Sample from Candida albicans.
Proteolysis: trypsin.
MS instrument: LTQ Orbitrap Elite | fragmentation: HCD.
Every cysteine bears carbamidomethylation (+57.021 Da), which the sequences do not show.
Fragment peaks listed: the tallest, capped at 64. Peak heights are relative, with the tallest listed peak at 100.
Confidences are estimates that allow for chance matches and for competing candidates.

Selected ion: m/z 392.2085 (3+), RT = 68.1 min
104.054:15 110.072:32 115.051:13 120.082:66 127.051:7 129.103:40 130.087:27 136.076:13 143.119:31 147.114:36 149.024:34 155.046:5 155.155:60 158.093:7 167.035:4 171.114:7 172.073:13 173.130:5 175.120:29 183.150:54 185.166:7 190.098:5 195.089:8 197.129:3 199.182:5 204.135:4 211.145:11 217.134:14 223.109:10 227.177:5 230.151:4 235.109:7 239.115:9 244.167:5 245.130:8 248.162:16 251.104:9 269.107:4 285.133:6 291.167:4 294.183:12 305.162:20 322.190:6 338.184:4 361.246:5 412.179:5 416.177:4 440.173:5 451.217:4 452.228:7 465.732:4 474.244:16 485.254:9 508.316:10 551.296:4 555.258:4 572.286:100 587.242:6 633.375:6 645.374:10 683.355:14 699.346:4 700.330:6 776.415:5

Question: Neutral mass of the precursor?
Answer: Multiplying (m/z − 1.00728) by 3 gives a neutral mass of 1173.604 Da.

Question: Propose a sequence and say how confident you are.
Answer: GGLGNMHFLTK - 0.99

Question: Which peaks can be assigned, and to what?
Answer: imm F (120.082) | y(1)-H2O (129.103) | y(1) (147.114) | imm H (110.072) | y(1)-NH3 (130.087) | y(8)^2+ (474.244) | y(2) (248.162) | imm M (104.054) | b(2) (115.051) | y(5) (645.374) | y(4) (508.316) | GNMH internal (440.173) | y(3) (361.246) | y(6) (776.415) | y(8)-NH3^2+ (465.732) | y(2)-H2O (230.151) | MHF internal (416.177)

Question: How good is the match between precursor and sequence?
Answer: Expected m/z 392.2061; deviation +6.1 ppm.